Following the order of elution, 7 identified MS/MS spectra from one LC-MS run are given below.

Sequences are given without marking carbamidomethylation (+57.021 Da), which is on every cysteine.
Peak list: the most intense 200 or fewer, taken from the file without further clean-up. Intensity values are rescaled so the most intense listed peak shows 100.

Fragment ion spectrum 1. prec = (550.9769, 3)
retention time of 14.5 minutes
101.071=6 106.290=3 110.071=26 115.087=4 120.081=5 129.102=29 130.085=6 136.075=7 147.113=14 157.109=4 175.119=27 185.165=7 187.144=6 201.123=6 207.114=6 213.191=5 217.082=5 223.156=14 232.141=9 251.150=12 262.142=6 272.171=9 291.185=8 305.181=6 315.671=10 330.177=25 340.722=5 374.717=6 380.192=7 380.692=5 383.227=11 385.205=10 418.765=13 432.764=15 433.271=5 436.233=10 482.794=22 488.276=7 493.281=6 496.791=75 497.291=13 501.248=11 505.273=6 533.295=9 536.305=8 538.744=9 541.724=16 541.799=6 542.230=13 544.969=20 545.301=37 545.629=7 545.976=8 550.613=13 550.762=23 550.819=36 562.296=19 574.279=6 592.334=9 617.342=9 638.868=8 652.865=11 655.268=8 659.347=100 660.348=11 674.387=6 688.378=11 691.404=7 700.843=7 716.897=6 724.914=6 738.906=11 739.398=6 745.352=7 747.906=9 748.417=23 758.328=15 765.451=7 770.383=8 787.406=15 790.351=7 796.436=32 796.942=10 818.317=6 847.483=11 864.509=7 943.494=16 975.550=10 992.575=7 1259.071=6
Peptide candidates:
  RRPQAVGVQPGSAATR (confidence 99%)
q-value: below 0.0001
Organism: Toxoplasma gondii
Ion assignments: 175.119 [y1] | 505.273 [y5] | 562.296 [y6] | 659.347 [y7] | 330.177 [y7^2] | 787.406 [y8] | 943.494 [y10] | 747.906 [y15^2] | 157.109 [b2^2] | 305.181 [b5^2] | 765.451 [b7] | 383.227 [b7^2] | 864.509 [b8] | 432.764 [b8^2] | 992.575 [b9] | 496.791 [b9^2] | 617.342 [b12^2] | 652.865 [b13^2] | 688.378 [b14^2] | 738.906 [b15^2] | 770.383 [y8-17] | 385.205 [y8-18^2] | 739.398 [y15-17^2] | 592.334 [b5-17] | 691.404 [b6-17] | 748.417 [b7-17] | 374.717 [b7-17^2] | 847.483 [b8-17] | 975.550 [b9-17] | 488.276 [b9-17^2] | 536.305 [b10-18^2] | 544.969 [precursor-18^3] | 545.301 [precursor-17^3] | 101.071 [Q immonium] | 497.291 [b9^2 13C] | 660.348 [y7 13C]

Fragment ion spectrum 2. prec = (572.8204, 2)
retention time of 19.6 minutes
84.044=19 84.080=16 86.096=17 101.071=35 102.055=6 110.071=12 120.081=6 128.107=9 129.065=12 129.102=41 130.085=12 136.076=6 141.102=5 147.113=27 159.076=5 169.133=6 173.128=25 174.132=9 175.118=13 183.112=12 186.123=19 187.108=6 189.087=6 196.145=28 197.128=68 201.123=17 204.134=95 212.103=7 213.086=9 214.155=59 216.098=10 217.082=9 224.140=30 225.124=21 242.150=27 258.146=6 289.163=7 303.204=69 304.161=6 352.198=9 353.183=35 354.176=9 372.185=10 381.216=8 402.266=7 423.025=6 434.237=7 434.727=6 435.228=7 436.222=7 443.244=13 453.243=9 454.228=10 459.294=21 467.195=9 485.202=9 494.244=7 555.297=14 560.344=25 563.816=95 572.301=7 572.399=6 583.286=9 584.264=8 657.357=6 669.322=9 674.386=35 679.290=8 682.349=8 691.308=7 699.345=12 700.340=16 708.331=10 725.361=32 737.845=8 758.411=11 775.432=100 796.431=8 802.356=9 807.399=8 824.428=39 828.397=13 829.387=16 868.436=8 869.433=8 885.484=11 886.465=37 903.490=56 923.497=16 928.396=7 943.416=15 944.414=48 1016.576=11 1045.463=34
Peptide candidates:
  QLQTNTGVVGK (confidence 99%)
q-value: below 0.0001
Organism: Toxoplasma gondii
Ion assignments: 147.113 [y1] | 204.134 [y2] | 303.204 [y3] | 402.266 [y4] | 459.294 [y5] | 560.344 [y6] | 674.386 [y7] | 775.432 [y8] | 903.490 [y9] | 1016.576 [y10] | 242.150 [b2] | 129.102 [y1-18] | 130.085 [y1-17] | 186.123 [y2-18] | 187.108 [y2-17] | 657.357 [y7-17] | 758.411 [y8-17] | 885.484 [y9-18] | 886.465 [y9-17] | 443.244 [y9-18^2] | 224.140 [b2-18] | 225.124 [b2-17] | 352.198 [b3-18] | 353.183 [b3-17] | 453.243 [b4-18] | 454.228 [b4-17] | 669.322 [b6-17] | 725.361 [b7-18] | 824.428 [b8-18] | 923.497 [b9-18] | 101.071 [a1] | 214.155 [a2] | 563.816 [precursor-18^2] | 159.076 [internal-TG] | 216.098 [internal-TN] | 258.146 [internal-TGV] | 372.185 [internal-NTGV] | 84.044 [Q-17 immonium] | 84.080 [K-17 immonium] | 86.096 [L/I immonium]

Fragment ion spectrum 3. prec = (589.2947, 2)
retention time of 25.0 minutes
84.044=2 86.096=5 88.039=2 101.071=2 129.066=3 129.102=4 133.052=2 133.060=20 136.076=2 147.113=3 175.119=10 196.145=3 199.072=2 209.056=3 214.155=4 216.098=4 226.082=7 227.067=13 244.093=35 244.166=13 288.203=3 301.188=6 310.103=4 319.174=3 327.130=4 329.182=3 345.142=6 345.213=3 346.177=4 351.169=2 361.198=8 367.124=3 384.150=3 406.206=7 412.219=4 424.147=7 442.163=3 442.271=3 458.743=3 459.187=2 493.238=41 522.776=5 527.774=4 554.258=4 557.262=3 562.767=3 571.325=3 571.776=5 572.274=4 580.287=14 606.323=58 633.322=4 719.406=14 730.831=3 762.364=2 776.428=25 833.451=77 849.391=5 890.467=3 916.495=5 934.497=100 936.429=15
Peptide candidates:
  DQTGGIISSGSR (confidence 99%)
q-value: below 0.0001
Organism: Toxoplasma gondii
Ion assignments: 175.119 [y1] | 319.174 [y3] | 406.206 [y4] | 493.238 [y5] | 606.323 [y6] | 719.406 [y7] | 776.428 [y8] | 833.451 [y9] | 934.497 [y10] | 244.093 [b2] | 345.142 [b3] | 459.187 [b5] | 916.495 [y10-18] | 458.743 [y10-18^2] | 522.776 [y11-18^2] | 226.082 [b2-18] | 227.067 [b2-17] | 327.130 [b3-18] | 384.150 [b4-18] | 442.163 [b5-17] | 554.258 [b6-18] | 88.039 [a1] | 216.098 [a2] | 580.287 [precursor-18^2] | 329.182 [internal-TGGI] | 84.044 [Q-17 immonium] | 86.096 [L/I immonium] | 101.071 [Q immonium]

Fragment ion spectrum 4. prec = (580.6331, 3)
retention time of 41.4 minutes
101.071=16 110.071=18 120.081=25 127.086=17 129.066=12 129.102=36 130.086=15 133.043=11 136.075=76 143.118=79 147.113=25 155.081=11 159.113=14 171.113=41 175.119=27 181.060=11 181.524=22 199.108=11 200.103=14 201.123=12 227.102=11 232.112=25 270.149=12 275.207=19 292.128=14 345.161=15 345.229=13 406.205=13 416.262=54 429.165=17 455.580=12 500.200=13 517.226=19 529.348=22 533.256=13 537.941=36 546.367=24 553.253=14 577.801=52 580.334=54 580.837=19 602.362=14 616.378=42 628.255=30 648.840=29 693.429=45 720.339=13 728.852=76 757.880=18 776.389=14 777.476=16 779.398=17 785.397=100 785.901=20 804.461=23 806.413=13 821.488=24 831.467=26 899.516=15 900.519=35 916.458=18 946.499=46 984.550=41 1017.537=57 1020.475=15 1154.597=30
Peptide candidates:
  AVLCAAHADSQSLAVAR (confidence 99%)
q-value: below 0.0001
Organism: Toxoplasma gondii
Ion assignments: 175.119 [y1] | 345.229 [y3] | 416.262 [y4] | 529.348 [y5] | 616.378 [y6] | 831.467 [y8] | 946.499 [y9] | 1017.537 [y10] | 1154.597 [y11] | 577.801 [y11^2] | 648.840 [y13^2] | 728.852 [y14^2] | 785.397 [y15^2] | 171.113 [b2] | 720.339 [y14-17^2] | 776.389 [b8-18] | 143.118 [a2] | 201.123 [internal-SL] | 345.161 [internal-LCA] | 101.071 [Q immonium] | 110.071 [H immonium] | 133.043 [C(cam) immonium] | 785.901 [y15^2 13C]

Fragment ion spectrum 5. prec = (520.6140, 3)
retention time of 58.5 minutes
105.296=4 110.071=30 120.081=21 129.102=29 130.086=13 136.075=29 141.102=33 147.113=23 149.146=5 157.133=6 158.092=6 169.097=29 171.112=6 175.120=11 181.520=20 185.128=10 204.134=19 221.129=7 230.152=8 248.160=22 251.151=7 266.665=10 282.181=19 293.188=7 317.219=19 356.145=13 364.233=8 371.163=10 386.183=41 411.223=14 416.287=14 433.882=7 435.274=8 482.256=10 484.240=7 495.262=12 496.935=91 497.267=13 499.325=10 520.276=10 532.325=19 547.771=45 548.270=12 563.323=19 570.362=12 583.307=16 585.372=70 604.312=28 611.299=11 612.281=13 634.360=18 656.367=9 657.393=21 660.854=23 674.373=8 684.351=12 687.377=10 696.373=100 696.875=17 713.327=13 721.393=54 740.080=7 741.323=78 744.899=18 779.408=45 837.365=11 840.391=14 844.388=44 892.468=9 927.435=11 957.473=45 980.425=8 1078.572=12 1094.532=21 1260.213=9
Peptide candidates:
  APALLHLCTTAYTK (confidence 99%)
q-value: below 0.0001
Organism: Toxoplasma gondii
Ion assignments: 147.113 [y1] | 248.160 [y2] | 411.223 [y3] | 482.256 [y4] | 583.307 [y5] | 684.351 [y6] | 844.388 [y7] | 957.473 [y8] | 1094.532 [y9] | 547.771 [y9^2] | 604.312 [y10^2] | 660.854 [y11^2] | 696.373 [y12^2] | 744.899 [y13^2] | 496.935 [y13^3] | 169.097 [b2] | 1078.572 [b10] | 129.102 [y1-18] | 130.086 [y1-17] | 230.152 [y2-18] | 141.102 [a2] | 282.181 [internal-PAL] | 364.233 [internal-LLH] | 435.274 [internal-ALLH] | 532.325 [internal-PALLH] | 110.071 [H immonium] | 136.075 [Y immonium] | 497.267 [y13^3 13C] | 548.270 [y9^2 13C] | 696.875 [y12^2 13C]
Probably mixed in: TFHPEEVSAM(+15.99)VLGK, 3+, precursor 520.93. Ions: 204.134 [y2] | 317.219 [y3] | 386.183 [b3] | 416.287 [y4] | 563.323 [y5] | 612.281 [b5] | 634.360 [y6] | 721.393 [y7] | 741.323 [b6] | 840.391 [b7]

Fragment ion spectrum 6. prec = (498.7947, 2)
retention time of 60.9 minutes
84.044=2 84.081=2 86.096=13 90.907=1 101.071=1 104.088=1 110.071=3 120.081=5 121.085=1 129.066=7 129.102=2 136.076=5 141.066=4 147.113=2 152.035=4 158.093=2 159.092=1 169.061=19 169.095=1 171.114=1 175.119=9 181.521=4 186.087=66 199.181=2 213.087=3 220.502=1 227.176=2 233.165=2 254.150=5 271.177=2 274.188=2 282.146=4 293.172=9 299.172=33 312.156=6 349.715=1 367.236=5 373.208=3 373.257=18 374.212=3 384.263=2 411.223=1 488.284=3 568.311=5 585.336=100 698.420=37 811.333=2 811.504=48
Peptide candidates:
  GQLLPDVVR (confidence 99%)
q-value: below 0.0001
Organism: Toxoplasma gondii
Ion assignments: 175.119 [y1] | 274.188 [y2] | 373.257 [y3] | 488.284 [y4] | 585.336 [y5] | 293.172 [y5^2] | 698.420 [y6] | 349.715 [y6^2] | 811.504 [y7] | 186.087 [b2] | 299.172 [b3] | 568.311 [y5-17] | 169.061 [b2-17] | 282.146 [b3-17] | 158.093 [a2] | 271.177 [a3] | 199.181 [internal-LL-28] | 213.087 [internal-PD] | 227.176 [internal-LL] | 312.156 [internal-PDV] | 411.223 [internal-PDVV] | 84.044 [Q-17 immonium] | 86.096 [L/I immonium] | 101.071 [Q immonium]

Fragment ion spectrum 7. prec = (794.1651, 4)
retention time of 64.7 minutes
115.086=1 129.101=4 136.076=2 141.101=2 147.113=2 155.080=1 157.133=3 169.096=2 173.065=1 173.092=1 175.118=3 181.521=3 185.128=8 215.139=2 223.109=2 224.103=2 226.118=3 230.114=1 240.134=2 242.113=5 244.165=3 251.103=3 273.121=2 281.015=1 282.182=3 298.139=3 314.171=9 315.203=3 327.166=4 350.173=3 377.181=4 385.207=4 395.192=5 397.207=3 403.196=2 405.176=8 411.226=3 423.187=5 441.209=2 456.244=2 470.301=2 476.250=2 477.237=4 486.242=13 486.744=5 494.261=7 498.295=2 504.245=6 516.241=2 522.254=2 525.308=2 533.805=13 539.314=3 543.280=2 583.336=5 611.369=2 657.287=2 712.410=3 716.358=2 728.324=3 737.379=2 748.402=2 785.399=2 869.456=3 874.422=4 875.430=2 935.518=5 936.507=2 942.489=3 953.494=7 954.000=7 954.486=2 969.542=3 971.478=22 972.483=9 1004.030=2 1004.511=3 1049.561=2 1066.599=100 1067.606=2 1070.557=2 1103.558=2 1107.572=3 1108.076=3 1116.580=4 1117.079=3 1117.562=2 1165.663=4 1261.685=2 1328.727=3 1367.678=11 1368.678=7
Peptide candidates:
  IAEIAASGQTPQTPALEKPAEVPGTNSAEAPK (confidence 99%)
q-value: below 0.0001
Organism: Toxoplasma gondii
Ion assignments: 147.113 [y1] | 244.165 [y2] | 315.203 [y3] | 716.358 [y7] | 874.422 [y9] | 971.478 [y10] | 486.242 [y10^2] | 1070.557 [y11] | 1367.678 [y14] | 869.456 [y17^2] | 953.494 [y19^2] | 1004.030 [y20^2] | 1116.580 [y22^2] | 185.128 [b2] | 314.171 [b3] | 498.295 [b5] | 942.489 [b10] | 129.101 [y1-18] | 350.173 [y7-17^2] | 477.237 [y10-18^2] | 1107.572 [y22-18^2] | 157.133 [a2] | 470.301 [a5] | 230.114 [internal-AAS] | 273.121 [internal-SGQ] | 282.182 [internal-PAL] | 298.139 [internal-PAE] | 327.166 [internal-QTP] | 385.207 [internal-AEIA] | 397.207 [internal-PAEV] | 411.226 [internal-PALE] | 494.261 [internal-PAEVP] | 486.744 [y10^2 13C] | 875.430 [y9 13C] | 954.000 [y19^2 13C] | 972.483 [y10 13C] | 1108.076 [y22-18^2 13C] | 1117.079 [y22^2 13C] | 1368.678 [y14 13C]

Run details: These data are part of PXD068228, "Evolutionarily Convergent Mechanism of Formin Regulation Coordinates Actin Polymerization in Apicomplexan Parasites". Source species: Toxoplasma gondii ME49. Conditions of this sample: strain: ME49; extract: in-gel tryptic digest. Enzyme used for proteolysis: trypsin. Mass spectrometer: Orbitrap Eclipse.